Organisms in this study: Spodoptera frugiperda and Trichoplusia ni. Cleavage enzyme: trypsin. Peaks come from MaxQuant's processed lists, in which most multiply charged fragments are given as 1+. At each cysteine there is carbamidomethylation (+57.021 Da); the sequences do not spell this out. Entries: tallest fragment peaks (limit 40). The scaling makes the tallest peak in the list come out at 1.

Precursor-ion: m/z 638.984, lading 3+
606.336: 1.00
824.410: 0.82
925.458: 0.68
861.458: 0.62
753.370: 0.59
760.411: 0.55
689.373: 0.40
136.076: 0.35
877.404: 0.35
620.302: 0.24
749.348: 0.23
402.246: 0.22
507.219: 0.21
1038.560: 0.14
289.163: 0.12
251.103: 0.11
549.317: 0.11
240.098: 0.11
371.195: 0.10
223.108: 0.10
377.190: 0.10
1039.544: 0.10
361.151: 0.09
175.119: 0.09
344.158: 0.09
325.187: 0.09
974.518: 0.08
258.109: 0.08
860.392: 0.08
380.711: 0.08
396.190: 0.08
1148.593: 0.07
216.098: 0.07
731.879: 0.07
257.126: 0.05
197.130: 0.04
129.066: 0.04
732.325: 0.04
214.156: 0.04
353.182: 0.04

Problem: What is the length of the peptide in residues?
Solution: Residue count: 16.

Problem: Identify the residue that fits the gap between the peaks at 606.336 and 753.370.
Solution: A difference of 147.034 is observed; it matches methionine (M) with oxidation, residue mass 147.035.

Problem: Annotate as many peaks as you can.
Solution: 175.12 -> y1 +R, 289.16 -> y2 +N, 402.25 -> y3 +L, 549.32 -> y4 +F, 606.34 -> y5 +G, 753.37 -> y6 +M[Oxidation], 377.19 -> y6^2, 824.41 -> y7 +A, 925.46 -> y8 +T, 251.10 -> b2 +YS, 507.22 -> b4 +QQ, 620.30 -> b5 +L, 749.35 -> b6 +E, 877.40 -> b7 +Q, 689.37 -> y6-64, 760.41 -> y7-64, 861.46 -> y8-64, 1148.59 -> y10-18, 361.15 -> b3-18, 732.33 -> b6-17, 223.11 -> a2, 216.10 -> int(SQ), 240.10 -> int(EQ-18), 257.13 -> int(QQ), 258.11 -> int(EQ), 344.16 -> int(SQQ), 353.18 -> int(QLE-18), 371.20 -> int(QLE), 136.08 -> imm(Y)

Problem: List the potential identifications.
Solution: {"YSQQLEQLTAM[Oxidation]GFLNR": "99%"}

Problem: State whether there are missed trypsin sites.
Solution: No.

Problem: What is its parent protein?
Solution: Ubiquilin-4 (LOC118273975, A0A9R0DBW1, Spodoptera frugiperda), residues 488 to 503; it is shared, with other genes numbering 2.